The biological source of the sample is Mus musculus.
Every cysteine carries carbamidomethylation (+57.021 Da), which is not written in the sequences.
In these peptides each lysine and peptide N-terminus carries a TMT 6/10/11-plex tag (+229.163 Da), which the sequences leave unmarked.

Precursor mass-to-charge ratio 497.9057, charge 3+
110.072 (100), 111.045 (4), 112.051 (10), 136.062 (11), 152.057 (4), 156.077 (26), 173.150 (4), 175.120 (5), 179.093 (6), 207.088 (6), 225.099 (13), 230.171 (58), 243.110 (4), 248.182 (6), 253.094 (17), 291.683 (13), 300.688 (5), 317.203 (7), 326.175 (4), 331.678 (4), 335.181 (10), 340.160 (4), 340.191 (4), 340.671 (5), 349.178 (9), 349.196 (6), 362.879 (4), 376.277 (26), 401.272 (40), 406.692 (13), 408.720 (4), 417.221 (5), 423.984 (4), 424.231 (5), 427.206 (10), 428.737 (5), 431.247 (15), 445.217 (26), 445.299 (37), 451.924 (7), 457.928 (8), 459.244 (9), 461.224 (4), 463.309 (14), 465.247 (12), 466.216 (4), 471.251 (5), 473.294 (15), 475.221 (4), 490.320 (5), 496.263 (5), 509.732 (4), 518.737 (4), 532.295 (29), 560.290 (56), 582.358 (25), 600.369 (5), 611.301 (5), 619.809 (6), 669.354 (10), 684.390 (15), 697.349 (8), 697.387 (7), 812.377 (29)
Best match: SNEHDHS(+79.97)K (very high)
Modifications: phosphorylation on S7
Molecular formula: C53[13C]8H97N16[15N]2O23P
Taxon: Mus musculus
Precursor neutral mass: 1490.695 Da
Identified fragments:
ion	m/z
Imm-H	110.072
internal HD-CO	225.099
tag ion	230.171
internal HD	253.094
y3-H3PO4^2	291.683
b1	317.203
y3^2	340.671
b4^2	349.178
y4-H3PO4^2	349.196
y1	376.277
b5^2	406.692
b2	431.247
y2-H3PO4	445.299
precursor-H3PO4^3	465.247
b6-H2O^2	466.216
b6^2	475.221
b7-H3PO4^2	509.732
a3	532.295
b3	560.290
y3-H3PO4	582.358
a4	669.354
b4	697.349
y4-H3PO4	697.387
b5	812.377